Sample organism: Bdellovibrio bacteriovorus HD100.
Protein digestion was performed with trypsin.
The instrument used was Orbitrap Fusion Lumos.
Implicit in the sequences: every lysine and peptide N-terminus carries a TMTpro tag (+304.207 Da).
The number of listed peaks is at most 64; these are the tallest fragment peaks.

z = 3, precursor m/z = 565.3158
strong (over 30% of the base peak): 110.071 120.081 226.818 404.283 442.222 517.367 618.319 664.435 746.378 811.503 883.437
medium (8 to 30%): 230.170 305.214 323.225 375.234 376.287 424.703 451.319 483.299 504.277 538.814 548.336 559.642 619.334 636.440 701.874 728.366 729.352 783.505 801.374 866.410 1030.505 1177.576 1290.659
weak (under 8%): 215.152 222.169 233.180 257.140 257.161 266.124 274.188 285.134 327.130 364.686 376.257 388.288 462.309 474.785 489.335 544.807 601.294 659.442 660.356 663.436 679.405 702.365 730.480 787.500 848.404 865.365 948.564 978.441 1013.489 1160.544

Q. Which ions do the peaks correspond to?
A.
746.378	y6
664.435	b3
517.367	b2
110.071	H immonium
120.081	F immonium
618.319	y5
883.437	y7
404.283	b1
811.503	b4
442.222	y7^2+
1030.505	y8
729.352	y6-NH3
1290.659	y10
1177.576	y9
636.440	a3
728.366	y6-H2O
375.234	y3
376.287	a1
305.214	whole tag
783.505	a4
559.642	parent-NH3^3+
504.277	y4
538.814	b6^2+
866.410	y7-NH3
701.874	b9-H2O^2+
285.134	int. FH
474.785	b5^2+
601.294	y5-NH3
364.686	y6-H2O^2+
266.124	int. HQ
702.365	b9-NH3^2+
660.356	b8^2+
948.564	b5
257.161	y2-NH3
257.140	int. FH-CO
274.188	y2
1160.544	y9-NH3

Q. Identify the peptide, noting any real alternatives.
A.
1) VLFFHQNETVR (prob. 0.99)
Another precursor seems to contribute: ALGLAGPMNNK, charge 3, m/z 565.33; its peaks: y1 451.319, b2 489.335, b4 659.442, y3 679.405, b5 730.480, b6 787.500